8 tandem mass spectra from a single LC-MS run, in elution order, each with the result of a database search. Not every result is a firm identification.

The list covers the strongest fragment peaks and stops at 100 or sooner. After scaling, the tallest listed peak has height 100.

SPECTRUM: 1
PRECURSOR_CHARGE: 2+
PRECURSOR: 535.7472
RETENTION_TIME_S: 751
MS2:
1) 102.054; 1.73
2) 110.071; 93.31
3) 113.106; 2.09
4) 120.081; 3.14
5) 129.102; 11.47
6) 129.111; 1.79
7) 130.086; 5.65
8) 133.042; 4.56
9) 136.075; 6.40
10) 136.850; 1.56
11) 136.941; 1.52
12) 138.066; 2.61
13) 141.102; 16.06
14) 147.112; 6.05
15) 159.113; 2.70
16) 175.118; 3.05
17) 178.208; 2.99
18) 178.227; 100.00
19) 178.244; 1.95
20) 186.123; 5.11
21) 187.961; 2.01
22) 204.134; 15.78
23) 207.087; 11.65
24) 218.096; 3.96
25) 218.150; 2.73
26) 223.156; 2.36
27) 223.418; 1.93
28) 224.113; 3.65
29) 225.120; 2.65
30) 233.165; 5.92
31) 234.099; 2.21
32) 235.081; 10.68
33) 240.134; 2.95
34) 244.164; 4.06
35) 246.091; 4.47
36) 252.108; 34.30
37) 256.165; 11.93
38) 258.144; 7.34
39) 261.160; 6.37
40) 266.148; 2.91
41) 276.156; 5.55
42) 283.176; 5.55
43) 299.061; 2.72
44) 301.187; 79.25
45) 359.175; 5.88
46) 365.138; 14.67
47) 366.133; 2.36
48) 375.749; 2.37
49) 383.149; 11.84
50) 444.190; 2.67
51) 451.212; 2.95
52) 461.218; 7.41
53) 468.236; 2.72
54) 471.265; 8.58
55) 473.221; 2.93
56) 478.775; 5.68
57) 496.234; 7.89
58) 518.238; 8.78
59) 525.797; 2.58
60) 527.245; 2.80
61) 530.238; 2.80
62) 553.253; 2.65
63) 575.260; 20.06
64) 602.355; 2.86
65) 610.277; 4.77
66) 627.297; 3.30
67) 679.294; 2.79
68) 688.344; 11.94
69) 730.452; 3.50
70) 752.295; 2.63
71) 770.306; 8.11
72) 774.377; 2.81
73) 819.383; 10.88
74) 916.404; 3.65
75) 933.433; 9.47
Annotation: no ion series assigned
Leading candidate: not identified

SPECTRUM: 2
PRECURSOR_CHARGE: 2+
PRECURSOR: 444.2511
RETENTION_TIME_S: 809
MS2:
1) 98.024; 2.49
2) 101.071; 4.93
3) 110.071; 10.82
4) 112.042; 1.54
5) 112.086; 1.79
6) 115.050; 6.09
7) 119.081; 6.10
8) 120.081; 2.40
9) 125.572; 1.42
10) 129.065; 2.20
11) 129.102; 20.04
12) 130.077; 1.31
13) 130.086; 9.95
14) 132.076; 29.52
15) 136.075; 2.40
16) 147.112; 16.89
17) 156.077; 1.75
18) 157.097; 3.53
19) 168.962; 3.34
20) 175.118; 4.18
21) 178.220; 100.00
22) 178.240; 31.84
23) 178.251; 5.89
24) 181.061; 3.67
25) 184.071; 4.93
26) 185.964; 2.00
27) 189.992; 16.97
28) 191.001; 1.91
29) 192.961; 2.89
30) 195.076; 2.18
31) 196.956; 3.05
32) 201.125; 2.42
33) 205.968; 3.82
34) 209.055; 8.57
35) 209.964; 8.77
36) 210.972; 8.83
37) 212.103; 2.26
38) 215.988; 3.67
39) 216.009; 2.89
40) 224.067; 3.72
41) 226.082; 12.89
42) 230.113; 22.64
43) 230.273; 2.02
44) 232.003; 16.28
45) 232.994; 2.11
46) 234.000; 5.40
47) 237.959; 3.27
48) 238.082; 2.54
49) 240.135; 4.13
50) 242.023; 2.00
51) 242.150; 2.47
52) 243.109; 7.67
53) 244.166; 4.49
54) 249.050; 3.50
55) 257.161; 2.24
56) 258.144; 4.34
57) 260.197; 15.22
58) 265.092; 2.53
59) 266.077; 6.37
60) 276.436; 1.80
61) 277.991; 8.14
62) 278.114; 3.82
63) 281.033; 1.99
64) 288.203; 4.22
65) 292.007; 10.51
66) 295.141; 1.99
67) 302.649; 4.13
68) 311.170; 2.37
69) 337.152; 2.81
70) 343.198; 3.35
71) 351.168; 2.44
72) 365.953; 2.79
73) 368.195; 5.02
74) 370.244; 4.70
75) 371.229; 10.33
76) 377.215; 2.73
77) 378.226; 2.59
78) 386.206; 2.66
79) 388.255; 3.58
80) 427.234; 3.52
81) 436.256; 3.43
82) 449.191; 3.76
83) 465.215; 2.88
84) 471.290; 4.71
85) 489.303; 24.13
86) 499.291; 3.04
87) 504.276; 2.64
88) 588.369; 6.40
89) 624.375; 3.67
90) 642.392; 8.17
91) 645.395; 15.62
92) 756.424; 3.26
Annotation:
- 147.112: y1
- 260.197: y2
- 388.255: y3
- 489.303: y4
- 588.369: y5
- 645.395: y6
- 243.109: b2
- 129.102: y1-H2O
- 130.086: y1-NH3
- 370.244: y3-H2O
- 371.229: y3-NH3
- 471.290: y4-H2O
- 756.424: y7-NH3
- 378.226: y7-H2O²⁺
- 226.082: b2-NH3
- 240.135: int. GVT-H2O
- 258.144: int. GVT
- 343.198: int. TQL
- 386.206: int. QGVT
- 101.071: Imm-Q
Leading candidate: NQGVTQLK
ID confidence: confident
Next best: none
Chemical formula: C37H66N12O13
Matched intensity: 28%
Backbone bonds with an ion: 6 of 7
Peptide ends: one end was not made by the enzyme

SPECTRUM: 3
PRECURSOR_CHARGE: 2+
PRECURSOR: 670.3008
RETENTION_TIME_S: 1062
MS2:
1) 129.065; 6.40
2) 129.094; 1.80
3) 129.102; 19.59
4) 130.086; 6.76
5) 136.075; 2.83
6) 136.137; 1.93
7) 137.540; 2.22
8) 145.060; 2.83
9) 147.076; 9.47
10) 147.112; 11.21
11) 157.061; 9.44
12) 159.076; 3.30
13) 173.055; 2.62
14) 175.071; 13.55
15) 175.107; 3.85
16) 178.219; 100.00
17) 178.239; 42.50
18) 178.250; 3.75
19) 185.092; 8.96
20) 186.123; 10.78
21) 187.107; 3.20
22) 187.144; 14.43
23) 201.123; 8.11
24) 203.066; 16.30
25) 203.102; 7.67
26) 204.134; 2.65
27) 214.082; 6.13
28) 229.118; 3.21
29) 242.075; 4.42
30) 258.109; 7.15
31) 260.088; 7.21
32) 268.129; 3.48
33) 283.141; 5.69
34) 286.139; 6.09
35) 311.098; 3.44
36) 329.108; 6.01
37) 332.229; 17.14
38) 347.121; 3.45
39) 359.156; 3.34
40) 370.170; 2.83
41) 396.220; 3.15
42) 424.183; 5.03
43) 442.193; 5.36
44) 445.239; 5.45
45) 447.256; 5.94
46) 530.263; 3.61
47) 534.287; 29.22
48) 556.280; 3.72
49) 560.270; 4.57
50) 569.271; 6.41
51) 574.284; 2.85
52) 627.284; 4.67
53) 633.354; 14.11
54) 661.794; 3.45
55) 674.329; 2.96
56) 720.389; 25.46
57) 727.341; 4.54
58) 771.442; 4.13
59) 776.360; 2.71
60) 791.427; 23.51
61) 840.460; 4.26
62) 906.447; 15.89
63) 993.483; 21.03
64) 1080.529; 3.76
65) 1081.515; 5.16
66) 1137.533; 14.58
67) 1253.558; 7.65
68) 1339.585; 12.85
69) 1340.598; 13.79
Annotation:
- 147.112: y1
- 332.229: y3
- 447.256: y4
- 534.287: y5
- 633.354: y6
- 720.389: y7
- 791.427: y8
- 396.220: y8²⁺
- 906.447: y9
- 993.483: y10
- 1080.529: y11
- 1137.533: y12
- 569.271: y12²⁺
- 203.066: b2
- 260.088: b3
- 347.121: b4
- 129.102: y1-H2O
- 130.086: y1-NH3
- 560.270: y12-H2O²⁺
- 242.075: b3-H2O
- 329.108: b4-H2O
- 175.071: a2
- 661.794: precursor-NH3²⁺
- 359.156: int. VSDG
Leading candidate: SDGSSDASVSDGKK
ID confidence: confident
Next best: none
Chemical formula: C51H86N16O26
Matched intensity: 43%
Backbone bonds with an ion: 11 of 13
Peptide ends: one end was not made by the enzyme

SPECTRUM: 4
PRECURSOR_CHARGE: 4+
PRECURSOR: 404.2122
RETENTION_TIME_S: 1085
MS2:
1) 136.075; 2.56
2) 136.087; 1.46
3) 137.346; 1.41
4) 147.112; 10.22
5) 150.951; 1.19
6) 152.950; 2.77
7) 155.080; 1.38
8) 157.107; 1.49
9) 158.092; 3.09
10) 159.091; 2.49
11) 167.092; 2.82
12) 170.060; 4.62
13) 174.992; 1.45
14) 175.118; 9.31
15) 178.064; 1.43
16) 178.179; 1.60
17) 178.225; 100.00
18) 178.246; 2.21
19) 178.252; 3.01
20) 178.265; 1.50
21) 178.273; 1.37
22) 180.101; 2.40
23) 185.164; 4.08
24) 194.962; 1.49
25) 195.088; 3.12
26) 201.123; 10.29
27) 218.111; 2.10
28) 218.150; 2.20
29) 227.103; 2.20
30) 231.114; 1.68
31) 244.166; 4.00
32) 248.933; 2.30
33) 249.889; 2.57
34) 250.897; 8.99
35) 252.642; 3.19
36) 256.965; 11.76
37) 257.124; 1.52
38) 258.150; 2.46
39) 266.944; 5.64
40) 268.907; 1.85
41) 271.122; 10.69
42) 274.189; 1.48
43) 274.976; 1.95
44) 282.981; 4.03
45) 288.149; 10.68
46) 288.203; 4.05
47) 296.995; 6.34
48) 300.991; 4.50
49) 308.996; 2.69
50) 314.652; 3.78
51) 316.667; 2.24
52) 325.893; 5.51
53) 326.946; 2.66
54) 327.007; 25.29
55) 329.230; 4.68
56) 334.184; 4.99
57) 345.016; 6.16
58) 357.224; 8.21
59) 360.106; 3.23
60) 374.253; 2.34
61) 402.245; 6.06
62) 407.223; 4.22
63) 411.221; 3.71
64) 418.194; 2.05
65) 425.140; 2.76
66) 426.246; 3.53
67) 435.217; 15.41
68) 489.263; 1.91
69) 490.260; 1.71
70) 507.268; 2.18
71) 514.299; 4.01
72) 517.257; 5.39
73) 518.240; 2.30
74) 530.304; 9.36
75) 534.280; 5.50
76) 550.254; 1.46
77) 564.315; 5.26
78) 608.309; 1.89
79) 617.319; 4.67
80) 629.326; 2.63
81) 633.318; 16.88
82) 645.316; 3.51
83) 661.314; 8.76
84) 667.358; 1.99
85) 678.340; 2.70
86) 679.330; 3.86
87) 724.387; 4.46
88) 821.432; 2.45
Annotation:
- 175.118: y1
- 274.189: y2
- 402.245: y4
- 530.304: y5
- 667.358: y6
- 334.184: y6²⁺
- 724.387: y7
- 821.432: y8
- 411.221: y8²⁺
- 678.340: y12²⁺
- 357.224: b3
- 517.257: b4
- 645.316: b5
- 157.107: y1-H2O
- 158.092: y1-NH3
- 314.652: b5-NH3²⁺
- 661.314: b12-H2O²⁺
- 329.230: a3
- 489.263: a4
- 617.319: a5
Leading candidate: RTVC[Carbamidomethyl]QFPGHQGAVR isolated at M+1
ID confidence: fairly confident
Next best: none
Chemical formula: C68H109N25O19S
Matched intensity: 19%
Backbone bonds with an ion: 11 of 13

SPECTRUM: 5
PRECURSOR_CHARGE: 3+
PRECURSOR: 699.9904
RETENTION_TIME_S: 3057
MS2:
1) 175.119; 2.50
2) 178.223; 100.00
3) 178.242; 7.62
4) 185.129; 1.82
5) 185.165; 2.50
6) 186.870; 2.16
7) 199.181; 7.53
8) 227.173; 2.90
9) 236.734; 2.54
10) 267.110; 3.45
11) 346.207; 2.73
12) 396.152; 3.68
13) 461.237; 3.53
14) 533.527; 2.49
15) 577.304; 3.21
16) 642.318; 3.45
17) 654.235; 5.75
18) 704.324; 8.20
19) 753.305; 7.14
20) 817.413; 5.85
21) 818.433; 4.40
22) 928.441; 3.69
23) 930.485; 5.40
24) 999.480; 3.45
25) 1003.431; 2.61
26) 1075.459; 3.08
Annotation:
- 346.207: y4
- 461.237: y5
- 704.324: y7
- 817.413: y8
- 930.485: y9
- 267.110: b2
- 396.152: b3
- 654.235: b5
- 753.305: b6
Leading candidate: EHEEEVANTELLNEN[Deamidated]GAAK
ID confidence: confident
Next best: none
Chemical formula: C86H136N24O37
Matched intensity: 23%
Backbone bonds with an ion: 9 of 18

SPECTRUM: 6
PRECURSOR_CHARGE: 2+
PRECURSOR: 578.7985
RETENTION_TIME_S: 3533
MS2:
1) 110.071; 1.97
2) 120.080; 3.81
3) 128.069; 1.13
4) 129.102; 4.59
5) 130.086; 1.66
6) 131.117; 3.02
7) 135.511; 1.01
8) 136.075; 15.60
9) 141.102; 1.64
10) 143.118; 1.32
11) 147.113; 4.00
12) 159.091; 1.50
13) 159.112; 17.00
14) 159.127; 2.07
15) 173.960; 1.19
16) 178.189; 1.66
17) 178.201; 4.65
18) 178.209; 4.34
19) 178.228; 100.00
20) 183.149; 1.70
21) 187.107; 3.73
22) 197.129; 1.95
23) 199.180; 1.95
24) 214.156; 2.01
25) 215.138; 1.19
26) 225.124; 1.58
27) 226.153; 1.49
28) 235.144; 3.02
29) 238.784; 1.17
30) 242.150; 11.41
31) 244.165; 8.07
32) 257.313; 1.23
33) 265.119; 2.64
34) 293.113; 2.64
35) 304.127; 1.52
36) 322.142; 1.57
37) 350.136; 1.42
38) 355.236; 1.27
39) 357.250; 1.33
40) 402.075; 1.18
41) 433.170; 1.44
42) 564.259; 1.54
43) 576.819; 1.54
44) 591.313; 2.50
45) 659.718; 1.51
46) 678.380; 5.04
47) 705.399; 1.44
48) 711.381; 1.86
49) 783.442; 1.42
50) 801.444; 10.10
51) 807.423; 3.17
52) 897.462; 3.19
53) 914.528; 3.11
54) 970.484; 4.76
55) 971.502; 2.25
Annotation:
- 147.113: y1
- 244.165: y2
- 357.250: y3
- 678.380: y6
- 807.423: y7
- 970.484: y8
- 187.107: b2
- 129.102: y1-H2O
- 130.086: y1-NH3
- 226.153: y2-H2O
- 159.112: a2
- 304.127: int. GYT-H2O
- 322.142: int. GYT
- 350.136: int. YEG
- 136.075: Imm-Y
Leading candidate: SVYEGYTLPK
ID confidence: fairly confident
Next best: none
Chemical formula: C54H81N11O17
Matched intensity: 28%
Backbone bonds with an ion: 6 of 9
Peptide ends: one end was not made by the enzyme

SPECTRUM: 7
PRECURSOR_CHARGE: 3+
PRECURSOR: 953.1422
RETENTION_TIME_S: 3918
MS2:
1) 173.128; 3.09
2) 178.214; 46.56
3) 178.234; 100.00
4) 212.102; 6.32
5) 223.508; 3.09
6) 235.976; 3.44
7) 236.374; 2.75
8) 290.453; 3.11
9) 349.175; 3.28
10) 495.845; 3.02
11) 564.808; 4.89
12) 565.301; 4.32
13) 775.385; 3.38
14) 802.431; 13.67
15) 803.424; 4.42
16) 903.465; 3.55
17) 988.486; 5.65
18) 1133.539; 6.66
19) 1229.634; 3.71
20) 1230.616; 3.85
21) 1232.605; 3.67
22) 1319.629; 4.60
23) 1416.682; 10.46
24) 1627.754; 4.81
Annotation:
- 173.128: y3²⁺
- 802.431: y8
- 903.465: y9
- 1133.539: y11
- 1232.605: y12
- 1319.629: y13
- 1416.682: y14
- 1627.754: y16
- 775.385: b7
- 988.486: b9
- 1229.634: b11
Leading candidate: SLSKEETVNLQPNPSVDDTPGESSVVK isolated at M+1
ID confidence: fairly confident
Next best: none
Chemical formula: C120H198N32O48
Matched intensity: 25%
Backbone bonds with an ion: 10 of 26

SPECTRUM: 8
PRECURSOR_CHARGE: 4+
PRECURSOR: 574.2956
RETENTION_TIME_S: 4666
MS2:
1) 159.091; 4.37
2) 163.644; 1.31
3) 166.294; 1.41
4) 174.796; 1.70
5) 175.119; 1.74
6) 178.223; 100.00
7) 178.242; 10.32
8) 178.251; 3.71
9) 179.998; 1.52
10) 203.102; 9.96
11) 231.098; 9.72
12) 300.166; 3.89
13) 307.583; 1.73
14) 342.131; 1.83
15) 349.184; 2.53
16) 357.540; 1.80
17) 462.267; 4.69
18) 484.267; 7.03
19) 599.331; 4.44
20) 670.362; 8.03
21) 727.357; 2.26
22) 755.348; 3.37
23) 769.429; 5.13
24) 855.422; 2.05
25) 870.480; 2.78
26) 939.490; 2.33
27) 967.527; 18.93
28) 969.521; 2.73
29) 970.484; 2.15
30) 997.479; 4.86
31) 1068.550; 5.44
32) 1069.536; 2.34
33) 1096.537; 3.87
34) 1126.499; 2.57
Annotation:
- 175.119: y1
- 349.184: y3
- 462.267: y4
- 599.331: y5
- 300.166: y5²⁺
- 670.362: y6
- 769.429: y7
- 870.480: y8
- 967.527: y9
- 484.267: y9²⁺
- 231.098: b2
- 855.422: b7
- 342.131: b3-H2O
- 203.102: a2
- 755.348: int. PREEGW
- 159.091: Imm-W
Leading candidate: TEEIPREEGWVPTVAHLSSR isolated at M+1
ID confidence: confident
Next best: none
Chemical formula: C100H157N29O33
Matched intensity: 37%
Backbone bonds with an ion: 10 of 19

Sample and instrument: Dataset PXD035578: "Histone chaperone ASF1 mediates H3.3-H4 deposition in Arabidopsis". This one is from Arabidopsis thaliana. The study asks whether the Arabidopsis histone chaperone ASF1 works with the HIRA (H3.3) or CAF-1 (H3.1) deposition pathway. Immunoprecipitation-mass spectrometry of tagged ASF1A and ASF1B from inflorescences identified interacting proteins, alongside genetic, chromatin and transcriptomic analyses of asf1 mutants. Sample details: strain: Col-0; method: IP-MS, 140 min gradient, Orbitrap. The proteins had been digested by trypsin. Fragmentation technique: HCD.